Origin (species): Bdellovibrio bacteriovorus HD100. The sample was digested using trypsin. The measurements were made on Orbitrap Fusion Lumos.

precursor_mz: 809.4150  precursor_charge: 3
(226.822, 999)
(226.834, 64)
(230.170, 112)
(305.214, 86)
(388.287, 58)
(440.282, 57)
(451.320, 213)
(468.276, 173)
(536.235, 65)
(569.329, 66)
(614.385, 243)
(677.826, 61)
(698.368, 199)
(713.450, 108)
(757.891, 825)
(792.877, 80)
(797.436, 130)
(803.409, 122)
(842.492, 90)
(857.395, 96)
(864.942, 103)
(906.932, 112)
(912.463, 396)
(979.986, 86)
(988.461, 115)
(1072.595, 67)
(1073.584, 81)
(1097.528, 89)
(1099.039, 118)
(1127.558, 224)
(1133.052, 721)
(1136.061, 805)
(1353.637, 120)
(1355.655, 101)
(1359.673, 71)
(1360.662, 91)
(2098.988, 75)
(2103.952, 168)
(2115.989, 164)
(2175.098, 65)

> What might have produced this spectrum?
* [+304.2071]-YTEVDGNRDTEEVYK[+304.2071]: 0.99

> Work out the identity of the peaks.
y10++ = 757.891, b5 = 912.463, y2 = 614.385, y1 = 451.320, b3 = 698.368, b1 = 468.276, b4 = 797.436, p-H2O+++ = 803.409, b14++ = 988.461, b13++ = 906.932, y3 = 713.450, y12++ = 864.942, b12++ = 857.395, y4 = 842.492, intact tag = 305.214, y14++ = 979.986, b11++ = 792.877, y6 = 1072.595, b2 = 569.329, b9++ = 677.826, a1 = 440.282

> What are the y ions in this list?
y1, y2, y3, y4, y6, y10, y12 and y14.

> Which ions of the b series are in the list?
b1, b2, b3, b4, b5, b9, b11, b12, b13 and b14.